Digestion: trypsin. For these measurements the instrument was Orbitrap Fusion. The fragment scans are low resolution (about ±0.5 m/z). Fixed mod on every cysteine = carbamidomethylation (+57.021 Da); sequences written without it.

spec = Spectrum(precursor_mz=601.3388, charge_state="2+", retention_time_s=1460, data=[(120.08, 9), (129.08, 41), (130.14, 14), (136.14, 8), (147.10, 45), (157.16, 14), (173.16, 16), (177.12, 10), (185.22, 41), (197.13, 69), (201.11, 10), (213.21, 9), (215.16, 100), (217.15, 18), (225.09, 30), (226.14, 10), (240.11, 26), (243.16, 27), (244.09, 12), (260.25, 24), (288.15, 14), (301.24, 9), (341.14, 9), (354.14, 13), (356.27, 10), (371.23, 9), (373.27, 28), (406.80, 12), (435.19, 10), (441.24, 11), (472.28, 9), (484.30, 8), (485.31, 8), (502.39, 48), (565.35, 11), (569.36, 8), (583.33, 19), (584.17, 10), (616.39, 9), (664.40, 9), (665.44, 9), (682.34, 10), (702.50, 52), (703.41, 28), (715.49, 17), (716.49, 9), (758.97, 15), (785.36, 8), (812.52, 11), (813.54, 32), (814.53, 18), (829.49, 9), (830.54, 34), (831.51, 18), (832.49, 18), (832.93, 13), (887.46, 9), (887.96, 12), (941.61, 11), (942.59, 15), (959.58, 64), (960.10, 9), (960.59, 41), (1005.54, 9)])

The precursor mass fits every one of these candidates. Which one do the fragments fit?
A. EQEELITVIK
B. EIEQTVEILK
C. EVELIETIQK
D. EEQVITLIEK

B, sequence EIEQTVEILK.

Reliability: 0.99
Fragment ions: 147.10 y(1), 260.25 y(2), 373.27 y(3), 502.39 y(4), 301.24 y(5)++, 702.50 y(6), 830.54 y(7), 959.58 y(8), 243.16 b(2), 829.49 b(7), 129.08 y(1)-H2O, 356.27 y(3)-NH3, 484.30 y(4)-H2O, 813.54 y(7)-NH3, 941.61 y(8)-H2O, 225.09 b(2)-H2O, 354.14 b(3)-H2O, 583.33 b(5)-H2O, 682.34 b(6)-H2O, 215.16 a(2), 472.28 a(4), 942.59 b(8) or y(8)-NH3, 703.41 y(6) isotope, 814.53 y(7)-NH3 isotope, 831.51 y(7) isotope